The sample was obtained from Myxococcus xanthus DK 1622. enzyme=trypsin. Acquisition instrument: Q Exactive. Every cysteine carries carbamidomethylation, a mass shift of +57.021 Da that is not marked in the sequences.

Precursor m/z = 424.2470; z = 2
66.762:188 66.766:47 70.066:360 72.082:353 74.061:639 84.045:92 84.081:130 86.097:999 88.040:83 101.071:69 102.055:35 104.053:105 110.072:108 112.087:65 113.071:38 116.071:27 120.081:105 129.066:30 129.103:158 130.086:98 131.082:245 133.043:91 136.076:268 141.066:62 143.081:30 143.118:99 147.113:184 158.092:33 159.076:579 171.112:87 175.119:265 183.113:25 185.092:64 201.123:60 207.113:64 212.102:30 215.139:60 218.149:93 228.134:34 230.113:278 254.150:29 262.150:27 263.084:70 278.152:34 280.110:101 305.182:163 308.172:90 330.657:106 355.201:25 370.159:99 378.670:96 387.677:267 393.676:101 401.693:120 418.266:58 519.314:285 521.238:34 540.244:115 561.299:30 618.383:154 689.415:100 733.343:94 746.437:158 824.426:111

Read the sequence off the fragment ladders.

Precursor m/z = 424.2470, charge = 2+, neutral mass = 846.479 Da.

y ladder as read from the C-terminus, with water plus a proton (19.018) as the base:
y1 147.113: +128.095 = K
y2 218.149: +71.036 = A
y3 305.182: +87.033 = S
y4 418.266: +113.084 = L/I
y5 519.314: +101.048 = T
y6 618.383: +99.069 = V
y7 689.415: +71.032 = A
y8 746.437: +57.022 = G
What is left from the last y ion to MH+: 101.05 = T

Beginning at a proton (1.007), read the b ions from the N-terminus:
b2 159.076: +158.069 = a gap that fits A + S, or G + T (order open)
b3 230.113: +71.037 = A

Sequence matched: TGAVTLSAK (theoretical mass 846.481 Da). These steps cannot tell L from I.

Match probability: 99%
Marked peaks:
- 86.097: imm. L/I
- 74.061: a1
- 159.076: b2
- 72.082: imm. V
- 519.314: y5
- 230.113: b3
- 131.082: a2
- 147.113: y1
- 305.182: y3
- 129.103: y1-H2O
- 746.437: y8
- 618.383: y6
- 84.081: imm. K-NH3
- 689.415: y7
- 143.118: int. AV-CO
- 130.086: y1-NH3
- 218.149: y2
- 171.112: int. AV
- 101.071: int. GA-CO
- 141.066: b2-H2O
- 215.139: int. TL
- 201.123: y2-NH3
- 418.266: y4
- 228.134: int. GAV
- 212.102: b3-H2O
- 129.066: int. GA